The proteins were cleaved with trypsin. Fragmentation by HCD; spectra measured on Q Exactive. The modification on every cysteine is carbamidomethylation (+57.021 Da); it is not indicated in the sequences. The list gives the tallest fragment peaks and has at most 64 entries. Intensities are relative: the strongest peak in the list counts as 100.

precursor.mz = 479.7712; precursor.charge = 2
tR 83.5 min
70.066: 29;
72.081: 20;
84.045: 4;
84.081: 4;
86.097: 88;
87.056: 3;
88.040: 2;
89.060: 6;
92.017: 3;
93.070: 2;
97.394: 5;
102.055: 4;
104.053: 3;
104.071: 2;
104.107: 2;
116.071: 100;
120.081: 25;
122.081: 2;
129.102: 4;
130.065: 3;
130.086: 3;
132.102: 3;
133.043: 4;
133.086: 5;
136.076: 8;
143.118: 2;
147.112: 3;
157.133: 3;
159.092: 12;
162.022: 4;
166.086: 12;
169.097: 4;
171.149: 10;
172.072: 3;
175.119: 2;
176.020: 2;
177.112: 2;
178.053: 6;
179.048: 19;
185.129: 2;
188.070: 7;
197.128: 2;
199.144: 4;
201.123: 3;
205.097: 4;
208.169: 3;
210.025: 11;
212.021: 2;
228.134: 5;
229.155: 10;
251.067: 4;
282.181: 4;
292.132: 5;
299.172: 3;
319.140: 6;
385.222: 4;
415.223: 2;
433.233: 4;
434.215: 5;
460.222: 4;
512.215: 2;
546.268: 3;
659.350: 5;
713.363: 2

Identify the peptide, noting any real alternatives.
1. NGFINLALP, 0.99

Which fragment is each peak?
116.071 -> y1; 229.155 -> y2; 172.072 -> b2; 319.140 -> b3; 546.268 -> b5; 659.350 -> b6; 282.181 -> y3-H2O; 713.363 -> b7-NH3; 87.056 -> a1; 157.133 -> internal-LA-CO; 185.129 -> internal-LA; 205.097 -> internal-GF; 228.134 -> internal-IN; 299.172 -> internal-NLA; 70.066 -> immonium P; 86.097 -> immonium L/I; 120.081 -> immonium F

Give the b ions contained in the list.
b2, b3, b5 and b6.